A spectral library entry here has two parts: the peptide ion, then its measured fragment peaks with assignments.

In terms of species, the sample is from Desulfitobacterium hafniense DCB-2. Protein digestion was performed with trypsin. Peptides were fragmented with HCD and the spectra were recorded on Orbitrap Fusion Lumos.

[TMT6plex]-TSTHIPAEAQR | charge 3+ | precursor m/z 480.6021
100.113 | 3
101.072 | 4 "imm Q"
102.056 | 3 "imm E"
110.072 | 85 "imm H"
111.056 | 4
116.071 | 6
120.082 | 6
141.103 | 10 "int PA-CO"
146.082 | 5
158.093 | 3 "y1-NH3"
169.098 | 11 "int PA"
175.120 | 21 "y1"
178.251 | 14
183.078 | 3 "int AE-H2O"
200.104 | 6 "int AQ"
201.088 | 3 "int AE"
226.120 | 3
230.172 | 19 "tag ion"
248.183 | 5
262.164 | 3
272.126 | 3 "int AEA"
286.153 | 5 "y2-NH3"
298.142 | 12 "int PAE"
301.209 | 4
303.180 | 4 "y2"
306.671 | 5
314.687 | 30
315.261 | 3
319.679 | 6 "b4-H2O²⁺"
328.685 | 15 "b4²⁺"
331.221 | 5 "b1"
336.179 | 11 "y6²⁺"
340.164 | 5
343.257 | 9
357.190 | 4 "y3-NH3"
357.678 | 4
367.232 | 3
369.179 | 7 "int PAEA"
374.217 | 18 "y3"
376.278 | 8
418.253 | 19 "b2"
438.269 | 12
452.322 | 5
473.332 | 5
475.275 | 15
491.307 | 17 "a3"
497.240 | 3 "int PAEAQ"
501.291 | 22 "b3-H2O"
503.261 | 18 "y4"
518.318 | 3
519.302 | 83 "b3"
562.825 | 3
574.298 | 31 "y5"
585.340 | 4
610.356 | 4
612.333 | 4
628.366 | 26 "a4"
638.351 | 6 "b4-H2O"
654.325 | 11 "y6-NH3"
656.361 | 42 "b4"
671.351 | 100 "y6"
732.378 | 5
769.446 | 3 "b5"
784.434 | 4 "y7"
Estimated probability: 99%

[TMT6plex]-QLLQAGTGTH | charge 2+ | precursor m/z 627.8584
101.072 | 3 "imm Q"
110.072 | 53 "imm H"
120.082 | 2
136.077 | 2
156.078 | 100 "y1"
156.081 | 2
159.077 | 3 "int GT"
178.250 | 7
178.257 | 3
186.154 | 2
191.094 | 3
198.088 | 2
200.104 | 2 "int QA"
203.114 | 2
230.172 | 18 "tag ion"
235.084 | 4
239.115 | 10 "y2-H2O"
242.151 | 2 "int LQ"
247.198 | 2
257.126 | 11 "y2"
292.704 | 2
296.137 | 3 "y3-H2O"
314.148 | 8 "y3"
330.236 | 8 "a1"
352.164 | 2
356.734 | 3
358.231 | 39 "b1"
392.252 | 2
397.185 | 2 "y4-H2O"
415.196 | 4 "y4"
420.764 | 2
443.321 | 8 "a2"
452.592 | 2
454.207 | 2 "y5-H2O"
471.316 | 40 "b2"
472.218 | 3 "y5"
539.381 | 2
543.252 | 3 "y6"
556.406 | 5 "a3"
584.401 | 34 "b3"
601.427 | 5
609.846 | 4
618.852 | 3 "precursor-H2O²⁺"
684.465 | 6 "a4"
712.460 | 36 "b4"
755.501 | 3 "a5"
783.498 | 14 "b5"
823.496 | 3 "b6-NH3"
835.626 | 2
840.519 | 13 "b6"
897.543 | 3
913.572 | 4 "a7"
923.560 | 2 "b7-H2O"
941.568 | 7 "b7"
954.468 | 2
954.556 | 2
980.577 | 4 "b8-H2O"
981.568 | 2 "b8-NH3"
998.589 | 8 "b8"
1055.612 | 3
1071.644 | 6 "a9"
1081.631 | 2 "b9-H2O"
1099.636 | 5 "b9"
1117.636 | 2
Estimated probability: 99%

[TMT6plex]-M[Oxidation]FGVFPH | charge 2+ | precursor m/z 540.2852
110.072 | 29 "imm H"
116.071 | 2
120.082 | 47 "imm F"
138.067 | 1 "y1-H2O"
156.078 | 99 "y1"
162.104 | 2
166.062 | 5
176.161 | 1
178.254 | 3
188.161 | 1
191.130 | 3
207.126 | 7
217.135 | 3
230.172 | 16 "tag ion"
235.097 | 1
235.121 | 81 "y2-H2O"
245.130 | 2
248.645 | 6
251.116 | 1
252.124 | 1
253.131 | 69 "y2"
260.207 | 1
262.642 | 1
280.119 | 2
285.215 | 6
287.194 | 1
287.230 | 2
291.154 | 6
313.210 | 11
327.148 | 1
377.209 | 13 "b1"
382.190 | 1 "y3-H2O"
384.182 | 3
400.201 | 3 "y3"
406.268 | 26
432.284 | 5
434.300 | 2
460.279 | 12 "b2-CH4SO"
473.312 | 1
483.251 | 2
489.306 | 4
496.283 | 2 "a2"
508.286 | 5 "precursor-CH4SO²⁺"
517.301 | 69 "b3-CH4SO"
524.278 | 8 "b2"
553.305 | 1 "a3"
562.359 | 1
566.276 | 1
581.300 | 39 "b3"
588.375 | 60
615.386 | 3
616.370 | 100 "b4-CH4SO"
652.374 | 25 "a4"
665.346 | 1
680.369 | 56 "b4"
719.449 | 7
735.444 | 36
763.439 | 54 "b5-CH4SO"
799.443 | 10 "a5"
812.414 | 1
827.438 | 22 "b5"
878.504 | 2
Estimated probability: 99%

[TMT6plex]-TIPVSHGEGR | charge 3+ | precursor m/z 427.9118
110.072 | 53 "imm H"
116.072 | 3
156.078 | 3
158.094 | 8 "y1-NH3"
169.135 | 4
172.109 | 3
175.120 | 11 "y1"
179.094 | 4
195.089 | 5 "int HG"
197.105 | 7 "int SH-CO"
208.073 | 3
208.659 | 3
215.116 | 7 "y2-NH3"
225.100 | 12 "int SH"
230.172 | 11 "tag ion"
232.142 | 20 "y2"
244.095 | 3 "int GEG"
278.138 | 12 "y5²⁺"
282.122 | 3 "int SHG"
287.194 | 3
303.226 | 5 "a1"
313.210 | 3
315.262 | 4
325.206 | 3
326.149 | 3
331.221 | 33 "b1"
334.211 | 15
343.175 | 4 "y3-H2O"
343.257 | 11
348.209 | 2
360.202 | 27
360.284 | 4
361.186 | 3 "y3"
383.171 | 5
400.279 | 4
401.181 | 3 "y4-NH3"
402.259 | 3
416.311 | 15 "a2"
418.208 | 36 "y4"
426.295 | 7 "b2-H2O"
443.322 | 3
444.306 | 100 "b2"
471.317 | 22
475.230 | 18
515.344 | 3
530.355 | 10
540.339 | 7
541.360 | 3 "b3"
555.268 | 13 "y5"
558.350 | 21
588.315 | 16
602.377 | 3
612.434 | 6 "a4"
624.290 | 4 "y6-H2O"
640.429 | 9 "b4"
642.301 | 23 "y6"
667.415 | 4
695.410 | 3
699.466 | 2 "a5"
709.450 | 3 "b5-H2O"
725.375 | 3
727.461 | 5 "b5"
741.370 | 4 "y7"
838.423 | 5 "y8"
Estimated probability: 99%

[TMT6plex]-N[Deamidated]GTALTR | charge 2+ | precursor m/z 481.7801
110.072 | 7
112.088 | 5 "imm R-NH3"
115.087 | 5
116.071 | 7
144.078 | 7
146.082 | 3
158.093 | 18 "y1-NH3"
175.120 | 61 "y1"
176.161 | 3
178.253 | 9
188.161 | 6
212.104 | 11 "int GTA-H2O"
215.140 | 4 "int LT"
216.135 | 3
230.115 | 3 "int GTA"
230.171 | 29 "tag ion"
241.131 | 4
248.182 | 38
259.142 | 23 "y2-NH3"
273.214 | 21
276.168 | 8 "y2"
301.209 | 3
327.132 | 4
345.199 | 77 "b1"
372.226 | 7 "y3-NH3"
376.278 | 3
389.253 | 3 "y3"
402.221 | 4 "b2"
459.767 | 8
460.290 | 3 "y4"
472.775 | 3 "precursor-H2O²⁺"
475.274 | 4 "a3"
485.259 | 6 "b3-H2O"
502.285 | 3
503.269 | 19 "b3"
530.280 | 4
546.312 | 22 "a4"
556.295 | 3 "b4-H2O"
574.307 | 63 "b4"
574.333 | 5
586.321 | 5
591.369 | 5
600.349 | 7 "y6-H2O"
601.333 | 6 "y6-NH3"
618.360 | 100 "y6"
627.857 | 20
644.339 | 7
659.396 | 14 "a5"
659.857 | 3
674.407 | 3
687.389 | 36 "b5"
715.376 | 5
716.364 | 4
733.387 | 15
744.411 | 3
760.444 | 3 "a6"
770.428 | 3 "b6-H2O"
787.400 | 6
788.441 | 5 "b6"
790.412 | 3
804.425 | 28
805.425 | 36
807.434 | 13
808.433 | 18
Estimated probability: 99%

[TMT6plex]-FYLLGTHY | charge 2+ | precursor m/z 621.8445
100.674 | 3
103.076 | 7
104.404 | 2
106.481 | 3
109.422 | 3
110.072 | 100 "imm H"
112.852 | 2
115.012 | 2
116.071 | 3
122.004 | 2
122.949 | 3
133.087 | 3
136.076 | 3 "imm Y"
142.973 | 4
143.082 | 3
156.078 | 12
158.989 | 3
167.094 | 3
169.127 | 3
177.184 | 3
178.248 | 10
178.254 | 75
188.161 | 4
189.078 | 4
200.029 | 3
201.015 | 4
205.765 | 3
211.120 | 5 "int TH-CO"
230.172 | 19 "tag ion"
239.115 | 7 "int TH"
255.821 | 3
260.116 | 3
273.137 | 6
301.131 | 10 "y2-H2O"
319.142 | 35 "y2"
321.372 | 4
325.194 | 4
334.432 | 4
345.660 | 3
349.246 | 14 "a1"
355.622 | 4
370.278 | 4
377.242 | 24 "b1"
386.854 | 4
407.903 | 4
484.766 | 4
489.697 | 4
512.311 | 10 "a2"
540.306 | 57 "b2"
590.296 | 4 "y5"
625.396 | 12 "a3"
653.390 | 56 "b3"
702.971 | 4
738.481 | 10 "a4"
766.475 | 31 "b4"
823.497 | 42 "b5"
853.901 | 4
880.516 | 10
896.550 | 22 "a6"
902.219 | 4
906.534 | 9 "b6-H2O"
924.544 | 14 "b6"
Estimated probability: 95%